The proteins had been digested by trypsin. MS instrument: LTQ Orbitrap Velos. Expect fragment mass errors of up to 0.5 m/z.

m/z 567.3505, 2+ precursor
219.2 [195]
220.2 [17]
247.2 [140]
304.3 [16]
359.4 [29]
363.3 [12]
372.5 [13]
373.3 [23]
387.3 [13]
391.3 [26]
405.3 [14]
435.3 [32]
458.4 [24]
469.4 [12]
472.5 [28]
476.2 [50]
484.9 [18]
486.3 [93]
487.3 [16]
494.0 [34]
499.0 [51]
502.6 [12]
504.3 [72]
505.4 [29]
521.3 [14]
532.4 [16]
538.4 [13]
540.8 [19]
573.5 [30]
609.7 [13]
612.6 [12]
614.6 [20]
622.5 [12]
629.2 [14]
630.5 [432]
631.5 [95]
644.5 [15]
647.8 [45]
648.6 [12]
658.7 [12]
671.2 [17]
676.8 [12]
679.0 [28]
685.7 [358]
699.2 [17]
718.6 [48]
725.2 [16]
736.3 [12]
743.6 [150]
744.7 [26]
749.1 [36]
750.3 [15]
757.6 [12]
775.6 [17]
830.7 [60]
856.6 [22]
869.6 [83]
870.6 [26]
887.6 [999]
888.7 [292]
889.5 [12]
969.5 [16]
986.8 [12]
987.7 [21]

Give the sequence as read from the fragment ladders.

For precursor m/z 567.3505 and charge 2+: neutral mass 1132.686 Da.

y-ion series, C-terminus onward, starting at 19.018 (water plus a proton):
y ion 359.4: +340.4 = residues not identified by this step
y ion 472.5: +113.1 = L/I
y ion 573.5: +101.0 = T
y ion 630.5: +57.0 = G
y ion 743.6: +113.1 = L/I
y ion 830.7: +87.1 = S
y ion 887.6: +56.9 = G
From the last y ion to the whole peptide (MH+): 246.1 = maybe D + M, or F + V, or M(+15.99) + V; order not shown

b series | from N-terminus | start H+ (1.007):
b2 247.2: +246.2 = maybe D + M, or F + V, or M(+15.99) + V; order not shown
b4 391.3: +144.1 = maybe G + S; order not shown
b5 504.3: +113.0 = L/I
b ion 987.7: +483.4 = residues not identified by this step
Between the last b ion and the whole peptide (MH+ - H2O): 128.0 = K/Q

From b 987.7, y 359.4 and the neutral mass: 212.4 = maybe D + P, or L/I + V; order not shown

Partial sequence: <246.2>GSLGTL<212.4>(K/Q). Leu and Ile weigh the same, so both are written L.

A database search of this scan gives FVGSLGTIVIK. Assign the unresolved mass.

The gap of 246.2 is FV, calculated 246.137.
The gap of 212.4 is VI, calculated 212.152.
Peptide mass: 1132.686 Da (calculated).

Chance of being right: 0.99
Ions assigned: 219.2 = a2+, 247.2 = b2+, 359.4 = y3+, 373.3 = b4-H2O+, 391.3 = b4+, 435.3 = y9-H2O++, 472.5 = y4+, 486.3 = b5-H2O+, 487.3 = b5-H2O+ isotope, 494.0 = y10++, 504.3 = b5+, 505.4 = b5+ isotope, 573.5 = y5+, 630.5 = y6+, 631.5 = y6+ isotope, 743.6 = y7+, 744.7 = y7+ isotope, 830.7 = y8+, 856.6 = b9-H2O+, 869.6 = y9-H2O+, 887.6 = y9+, 888.7 = y9+ isotope, 987.7 = b10+